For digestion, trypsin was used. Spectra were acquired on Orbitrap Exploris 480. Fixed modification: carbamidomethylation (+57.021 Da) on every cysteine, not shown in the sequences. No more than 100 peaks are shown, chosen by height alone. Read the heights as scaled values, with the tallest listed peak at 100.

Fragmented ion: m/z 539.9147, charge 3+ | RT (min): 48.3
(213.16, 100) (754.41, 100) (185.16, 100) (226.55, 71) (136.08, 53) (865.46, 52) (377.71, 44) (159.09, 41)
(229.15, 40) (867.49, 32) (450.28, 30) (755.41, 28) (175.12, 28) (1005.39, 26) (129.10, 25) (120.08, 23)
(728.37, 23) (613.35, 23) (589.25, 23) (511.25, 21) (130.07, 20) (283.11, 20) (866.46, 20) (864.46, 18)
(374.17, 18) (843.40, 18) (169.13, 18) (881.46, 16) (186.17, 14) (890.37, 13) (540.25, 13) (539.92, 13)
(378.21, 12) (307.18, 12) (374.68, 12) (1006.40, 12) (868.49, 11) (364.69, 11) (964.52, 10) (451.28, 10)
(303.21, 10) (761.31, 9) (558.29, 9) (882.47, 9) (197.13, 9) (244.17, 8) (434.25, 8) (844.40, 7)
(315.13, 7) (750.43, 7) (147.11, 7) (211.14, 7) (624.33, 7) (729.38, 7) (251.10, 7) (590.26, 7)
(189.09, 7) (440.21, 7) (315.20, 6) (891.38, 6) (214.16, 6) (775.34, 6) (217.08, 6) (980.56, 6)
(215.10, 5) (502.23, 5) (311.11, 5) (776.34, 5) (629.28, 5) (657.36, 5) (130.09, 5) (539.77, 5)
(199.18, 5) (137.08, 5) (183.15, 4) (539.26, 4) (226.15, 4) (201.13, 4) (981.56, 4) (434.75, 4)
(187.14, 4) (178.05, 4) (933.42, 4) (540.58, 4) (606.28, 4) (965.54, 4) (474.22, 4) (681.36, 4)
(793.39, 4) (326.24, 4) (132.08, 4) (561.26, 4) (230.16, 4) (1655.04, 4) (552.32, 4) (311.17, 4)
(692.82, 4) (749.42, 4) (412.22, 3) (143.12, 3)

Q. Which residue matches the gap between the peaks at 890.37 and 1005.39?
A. A residue mass of 115.03, that of aspartate (D), matches the observed gap of 115.02.

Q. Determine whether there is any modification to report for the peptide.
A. No, nothing to report.

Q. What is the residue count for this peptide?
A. 12 residues in total.

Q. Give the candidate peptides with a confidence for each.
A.
- SERESWDDYFKR (very high, 99%)

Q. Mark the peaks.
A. y1 at 175.12, y2 at 303.21, y3 at 450.28, y4 at 613.35, y4++ at 307.18, y5 at 728.37, y5++ at 364.69, y6 at 843.40, b2 at 217.08, b4 at 502.23, b5 at 589.25, b6 at 775.34, b7 at 890.37, b8 at 1005.39, y10-NH3++ at 692.82, a2 at 189.09, a5 at 561.26, prec+++ at 539.92, immonium F at 120.08, immonium Y at 136.08, immonium W at 159.09, immonium Y M+1 at 137.08, prec+++ M+1 at 540.25, prec+++ M+2 at 540.58, b5 M+1 at 590.26, y5 M+1 at 729.38, y6 M+1 at 844.40, b8 M+1 at 1006.40

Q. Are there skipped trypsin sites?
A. 2; cleavage was missed after R3 and K11.

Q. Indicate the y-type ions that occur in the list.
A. y1, y2, y3, y4, y5 and y6.

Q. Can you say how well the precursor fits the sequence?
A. Taking 539.9146 as the calculated m/z, the error equals +0.2 ppm.